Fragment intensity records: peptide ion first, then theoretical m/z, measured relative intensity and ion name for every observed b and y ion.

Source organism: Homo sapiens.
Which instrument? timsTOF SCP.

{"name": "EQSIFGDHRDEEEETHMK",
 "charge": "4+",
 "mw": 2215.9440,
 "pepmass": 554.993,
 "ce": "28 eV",
 "peak_list": [[278.153, 451, "y2"], [345.140, 238, "b3"], [387.676, 526, "y6 2+"], [415.212, 411, "y3"], [458.225, 133, "b4"], [516.260, 332, "y4"], [645.302, 238, "y5"], [652.283, 325, "y10 2+"], [720.812, 754, "y11 2+"], [722.310, 523, "b12 2+"], [774.345, 368, "y6"], [778.326, 278, "y12 2+"], [806.836, 999, "y13 2+"], [880.371, 375, "y14 2+"], [903.388, 151, "y7"], [936.913, 328, "y15 2+"], [970.406, 202, "b16 2+"]]}

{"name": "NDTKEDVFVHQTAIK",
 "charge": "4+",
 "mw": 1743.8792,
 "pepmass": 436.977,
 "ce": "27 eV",
 "peak_list": [[230.077, 248, "b2"], [230.114, 289, "b4 2+"], [331.234, 278, "y3"], [349.203, 391, "y6 2+"], [398.737, 281, "y7 2+"], [432.282, 343, "y4"], [472.272, 999, "y8 2+"], [521.806, 354, "y9 2+"], [560.340, 440, "y5"], [579.319, 251, "y10 2+"], [588.262, 181, "b5"], [593.280, 246, "b10 2+"], [643.841, 508, "y11 2+"], [697.399, 140, "y6"], [703.289, 135, "b6"], [796.468, 124, "y7"], [943.536, 219, "y8"], [1042.604, 84, "y9"]]}

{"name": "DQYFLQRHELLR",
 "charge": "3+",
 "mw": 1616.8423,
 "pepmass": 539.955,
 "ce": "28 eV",
 "peak_list": [[244.093, 622, "b2"], [401.287, 559, "y3"], [407.156, 742, "b3"], [412.248, 559, "y6 2+"], [476.278, 919, "y7 2+"], [530.330, 314, "y4"], [532.820, 788, "y8 2+"], [544.767, 559, "b8 2+"], [606.354, 754, "y9 2+"], [667.389, 126, "y5"], [687.886, 999, "y10 2+"], [751.915, 599, "y11 2+"]]}

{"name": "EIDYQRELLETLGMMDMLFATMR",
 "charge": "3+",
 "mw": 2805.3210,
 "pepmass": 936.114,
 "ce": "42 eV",
 "peak_list": [[358.161, 514, "b3"], [407.207, 606, "y3"], [478.244, 514, "y4"], [524.259, 742, "b8 2+"], [625.313, 528, "y5"], [645.322, 999, "b10 2+"], [649.283, 414, "b5"], [695.846, 785, "b11 2+"], [738.397, 478, "y6"], [780.899, 806, "b13 2+"], [805.384, 792, "b6"], [869.437, 385, "y7"], [984.464, 385, "y8"], [1115.505, 243, "y9"], [1303.567, 400, "y11"]]}

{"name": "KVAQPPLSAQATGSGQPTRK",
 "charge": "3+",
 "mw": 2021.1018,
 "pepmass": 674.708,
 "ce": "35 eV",
 "peak_list": [[427.266, 815, "b4"], [466.251, 254, "y9 2+"], [501.314, 538, "y4"], [510.795, 999, "b10 2+"], [734.456, 438, "b7"], [798.429, 622, "y16 2+"], [821.488, 407, "b8"], [830.448, 377, "y8"], [1002.533, 907, "y10"], [1091.621, 246, "b11"], [1595.850, 77, "y16"]]}

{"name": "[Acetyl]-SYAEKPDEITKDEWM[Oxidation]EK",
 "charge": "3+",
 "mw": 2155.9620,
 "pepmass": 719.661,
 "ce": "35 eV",
 "peak_list": [[293.113, 555, "b2"], [364.150, 597, "b3"], [423.191, 571, "y3"], [427.173, 687, "y6 2+"], [491.221, 444, "y7 2+"], [541.745, 693, "y8 2+"], [588.775, 53, "b10 2+"], [598.287, 444, "y9 2+"], [609.270, 217, "y4"], [662.808, 407, "y10 2+"], [710.336, 518, "b12 2+"], [718.341, 412, "b6"], [720.322, 682, "y11 2+"], [738.313, 370, "y5"], [768.848, 619, "y12 2+"], [774.857, 634, "b13 2+"], [832.895, 656, "y13 2+"], [833.368, 449, "b7"], [853.340, 375, "y6"], [897.417, 338, "y14 2+"], [932.935, 529, "y15 2+"], [962.410, 386, "b8"], [981.435, 307, "y7"], [1005.935, 999, "b16 2+"], [1075.494, 264, "b9"], [1082.482, 608, "y8"], [1176.542, 423, "b10"]]}

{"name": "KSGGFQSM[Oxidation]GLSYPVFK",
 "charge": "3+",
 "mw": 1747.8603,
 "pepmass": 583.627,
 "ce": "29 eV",
 "peak_list": [[245.655, 815, "y4 2+"], [294.181, 452, "y2"], [303.156, 999, "b6 2+"], [420.189, 613, "b8 2+"], [477.246, 600, "b5"], [490.302, 969, "y4"], [529.273, 595, "y9 2+"], [572.789, 600, "y10 2+"], [605.304, 458, "b6"], [653.366, 244, "y5"], [692.336, 547, "b7"], [740.398, 910, "y6"], [810.890, 595, "y15 2+"], [839.372, 244, "b8"], [853.482, 446, "y7"], [896.393, 387, "b9"], [910.503, 511, "y8"], [1144.571, 268, "y10"]]}

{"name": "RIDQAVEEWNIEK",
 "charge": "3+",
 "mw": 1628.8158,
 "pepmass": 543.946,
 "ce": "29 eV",
 "peak_list": [[257.143, 383, "b4 2+"], [276.155, 487, "y2"], [292.661, 516, "b5 2+"], [385.219, 282, "b3"], [389.239, 375, "y3"], [474.227, 415, "y7 2+"], [503.282, 262, "y4"], [513.278, 999, "b4"], [584.315, 878, "b5"], [683.383, 346, "b6"], [689.362, 230, "y5"], [812.426, 326, "b7"], [818.404, 282, "y6"], [941.469, 137, "b8"], [947.447, 455, "y7"], [1046.515, 238, "y8"]]}